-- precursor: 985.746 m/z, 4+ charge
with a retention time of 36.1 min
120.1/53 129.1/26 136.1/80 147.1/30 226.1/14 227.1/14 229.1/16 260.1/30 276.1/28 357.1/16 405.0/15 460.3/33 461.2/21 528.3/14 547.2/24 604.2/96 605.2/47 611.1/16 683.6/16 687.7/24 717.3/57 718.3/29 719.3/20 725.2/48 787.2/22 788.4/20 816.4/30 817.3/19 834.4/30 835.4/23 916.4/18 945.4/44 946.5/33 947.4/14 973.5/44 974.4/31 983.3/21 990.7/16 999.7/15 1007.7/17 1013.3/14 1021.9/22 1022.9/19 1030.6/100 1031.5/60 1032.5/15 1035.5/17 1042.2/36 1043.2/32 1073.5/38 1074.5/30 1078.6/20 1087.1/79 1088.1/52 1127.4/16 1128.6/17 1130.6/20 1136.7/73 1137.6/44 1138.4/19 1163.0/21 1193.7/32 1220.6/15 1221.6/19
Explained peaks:
mz,ion
147.1,y1
260.1,y2
460.3,y4
547.2,y5
604.2,y6
717.3,y7
816.4,y8
945.4,y9
1073.5,y10
1220.6,y11
1193.7,y21^2
226.1,b2
787.2,b6
983.3,b8
834.4,b14^2
916.4,b15^2
973.5,b16^2
1030.6,b17^2
1087.1,b18^2
725.2,b18^3
1136.7,b19^2
1042.2,b26^3
129.1,y1-18
120.1,immonium F
136.1,immonium Y
605.2,y6 iso1
718.3,y7 iso1
817.3,y8 iso1
946.5,y9 iso1
1074.5,y10 iso1
Sequence: KPTWNC(cam)PVC(cam)DKPAIYDNLVIDGYFQEVLGSSLLK, probability 0.99
Calculated mass: 3938.9587 Da; Bonds covered: 20 of 33; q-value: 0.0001

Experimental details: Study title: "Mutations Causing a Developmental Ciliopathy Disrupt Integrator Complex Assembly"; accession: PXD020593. Species in the dataset: Drosophila melanogaster and Homo sapiens. Experimental condition: strain: S2. The enzyme used for digestion was trypsin. Spectra from Orbitrap Fusion. Fragment masses are of low resolution, good to about 0.5 m/z.